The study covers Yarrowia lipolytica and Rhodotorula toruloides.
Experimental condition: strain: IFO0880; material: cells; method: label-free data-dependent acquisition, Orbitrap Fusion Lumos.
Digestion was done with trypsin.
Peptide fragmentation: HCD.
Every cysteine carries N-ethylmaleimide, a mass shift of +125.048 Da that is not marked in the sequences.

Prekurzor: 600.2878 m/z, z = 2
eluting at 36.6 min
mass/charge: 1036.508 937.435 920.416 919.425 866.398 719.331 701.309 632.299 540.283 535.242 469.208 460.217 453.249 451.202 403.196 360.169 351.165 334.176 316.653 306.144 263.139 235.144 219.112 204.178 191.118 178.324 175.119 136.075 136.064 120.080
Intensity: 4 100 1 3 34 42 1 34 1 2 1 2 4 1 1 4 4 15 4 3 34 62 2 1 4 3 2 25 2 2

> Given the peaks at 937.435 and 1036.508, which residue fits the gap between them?
That is a gap of 99.073, so it matches valine (V) (residue mass 99.068).

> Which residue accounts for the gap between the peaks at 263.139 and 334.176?
Gap: 71.037 | Match: alanine (A) | Residue mass: 71.037

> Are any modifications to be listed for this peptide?
No, none to report.

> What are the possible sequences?
YVAFSPSSGER, very high, 99%

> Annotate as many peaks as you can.
120.080 = imm(F), 136.075 = imm(Y), 175.119 = y1, 191.118 = int. AF-CO, 219.112 = int. AF, 235.144 = a2, 263.139 = b2, 306.144 = int. AFS, 316.653 = y6²⁺, 334.176 = b3, 351.165 = y7-H2O²⁺, 360.169 = y7²⁺, 403.196 = int. AFSP, 460.217 = y9-H2O²⁺, 535.242 = y5, 632.299 = y6, 719.331 = y7, 866.398 = y8, 919.425 = y9-H2O, 920.416 = y9-NH3, 937.435 = y9, 1036.508 = y10

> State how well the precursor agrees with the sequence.
Theoretical m/z = 600.2882, thus error = -0.7 ppm.